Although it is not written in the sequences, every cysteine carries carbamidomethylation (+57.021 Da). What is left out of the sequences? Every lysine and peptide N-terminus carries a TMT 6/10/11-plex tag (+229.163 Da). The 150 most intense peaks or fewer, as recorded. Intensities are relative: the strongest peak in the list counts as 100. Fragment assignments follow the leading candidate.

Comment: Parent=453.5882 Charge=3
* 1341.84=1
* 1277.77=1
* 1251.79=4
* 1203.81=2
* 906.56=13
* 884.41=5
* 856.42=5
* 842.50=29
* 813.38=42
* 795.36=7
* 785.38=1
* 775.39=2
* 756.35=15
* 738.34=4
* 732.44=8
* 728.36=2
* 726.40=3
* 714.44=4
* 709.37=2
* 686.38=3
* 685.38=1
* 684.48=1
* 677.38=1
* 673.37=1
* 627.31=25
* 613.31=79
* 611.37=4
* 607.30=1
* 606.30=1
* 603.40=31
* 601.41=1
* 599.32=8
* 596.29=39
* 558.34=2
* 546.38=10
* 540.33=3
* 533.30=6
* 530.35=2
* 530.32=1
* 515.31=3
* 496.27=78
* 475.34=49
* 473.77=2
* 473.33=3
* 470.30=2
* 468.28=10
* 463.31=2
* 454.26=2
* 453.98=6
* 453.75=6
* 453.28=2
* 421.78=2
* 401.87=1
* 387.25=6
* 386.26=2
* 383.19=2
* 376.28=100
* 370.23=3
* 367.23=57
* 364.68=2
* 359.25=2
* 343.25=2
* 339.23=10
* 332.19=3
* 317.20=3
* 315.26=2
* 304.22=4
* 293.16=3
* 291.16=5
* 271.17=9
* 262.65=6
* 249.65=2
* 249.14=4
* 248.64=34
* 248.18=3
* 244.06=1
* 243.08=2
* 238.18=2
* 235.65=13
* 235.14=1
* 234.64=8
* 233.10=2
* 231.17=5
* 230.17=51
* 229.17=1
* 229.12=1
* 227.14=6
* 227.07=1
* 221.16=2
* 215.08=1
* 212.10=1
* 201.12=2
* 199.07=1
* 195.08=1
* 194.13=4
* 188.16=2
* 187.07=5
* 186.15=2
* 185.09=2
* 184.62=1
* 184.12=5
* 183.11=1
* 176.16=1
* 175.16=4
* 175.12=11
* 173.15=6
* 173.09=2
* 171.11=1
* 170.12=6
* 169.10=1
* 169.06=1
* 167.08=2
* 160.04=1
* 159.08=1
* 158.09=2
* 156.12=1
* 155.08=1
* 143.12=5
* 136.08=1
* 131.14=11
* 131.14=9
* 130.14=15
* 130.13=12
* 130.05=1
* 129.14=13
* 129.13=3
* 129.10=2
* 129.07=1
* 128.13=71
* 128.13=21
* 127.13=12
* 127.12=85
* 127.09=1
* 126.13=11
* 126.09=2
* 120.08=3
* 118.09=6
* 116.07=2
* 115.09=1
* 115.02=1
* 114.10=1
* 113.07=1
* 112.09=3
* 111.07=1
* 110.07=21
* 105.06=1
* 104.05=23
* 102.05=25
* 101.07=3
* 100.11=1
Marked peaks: nothing assigned
Top hit: not identified

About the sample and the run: The sample was obtained from Homo sapiens. Conditions of this sample: material: esophageal biopsy; multiplexed: Barrett's esophagus, paired adjacent normal and non-Barrett's control biopsies. The proteins underwent trypsin digestion. Acquired on Q Exactive HF-X. These are deconvoluted peaks, so an ion of higher charge, the precursor included, can appear at its 1+ m/z.